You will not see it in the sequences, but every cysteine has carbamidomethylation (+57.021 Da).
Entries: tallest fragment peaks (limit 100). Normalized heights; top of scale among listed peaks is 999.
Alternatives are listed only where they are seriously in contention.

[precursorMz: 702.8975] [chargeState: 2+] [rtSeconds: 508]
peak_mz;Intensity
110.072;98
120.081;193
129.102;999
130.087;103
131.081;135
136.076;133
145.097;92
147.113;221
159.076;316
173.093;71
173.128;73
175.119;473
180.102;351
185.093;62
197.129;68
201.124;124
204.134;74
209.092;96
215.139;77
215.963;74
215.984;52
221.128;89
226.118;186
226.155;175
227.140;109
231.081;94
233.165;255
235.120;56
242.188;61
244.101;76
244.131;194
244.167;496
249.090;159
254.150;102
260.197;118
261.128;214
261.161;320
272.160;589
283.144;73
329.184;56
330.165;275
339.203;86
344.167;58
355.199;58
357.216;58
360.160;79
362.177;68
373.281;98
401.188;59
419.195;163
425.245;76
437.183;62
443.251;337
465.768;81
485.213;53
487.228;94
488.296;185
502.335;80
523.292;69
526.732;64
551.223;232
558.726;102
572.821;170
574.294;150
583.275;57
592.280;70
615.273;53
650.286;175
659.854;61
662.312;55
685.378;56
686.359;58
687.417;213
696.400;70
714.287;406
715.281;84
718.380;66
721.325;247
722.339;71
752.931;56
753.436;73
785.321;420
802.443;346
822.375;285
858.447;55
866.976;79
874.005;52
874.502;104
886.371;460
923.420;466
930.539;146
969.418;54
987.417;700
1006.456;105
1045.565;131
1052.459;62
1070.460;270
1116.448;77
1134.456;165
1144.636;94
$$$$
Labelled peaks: y1 +R = 175.119, y6 = 687.417, y7 +N[Deamidated] = 802.443, y8 +K = 930.539, y8²⁺ = 465.768, y9 +D = 1045.565, y9²⁺ = 523.292, y10 +V = 1144.636, y10²⁺ = 572.821, b2 +FL = 261.161, b6 = 718.380, b8-H2O²⁺ = 443.251, a2 = 233.165, imm F = 120.081
Likeliest peptide: FLVDKN[Deamidated]GKVVER, near certain
Modifications: deamidation on N6 | Precursor mass error: +2.3 ppm | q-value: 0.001 | Observed mass: 1403.780 Da | Order not shown by the fragments: F1-L2, G7-E11

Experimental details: In terms of species, the sample is from Brachypodium distachyon. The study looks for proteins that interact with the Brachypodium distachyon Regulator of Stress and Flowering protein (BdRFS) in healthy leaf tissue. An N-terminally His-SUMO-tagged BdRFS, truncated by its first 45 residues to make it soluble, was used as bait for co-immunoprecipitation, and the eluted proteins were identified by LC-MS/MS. Sample details: material: leaf; health: healthy; extract: co-immunoprecipitation eluate, in-gel trypsin digest. Protease for the digest: trypsin. The mass spectrometer used was Q Exactive HF, with HCD as the fragmentation method.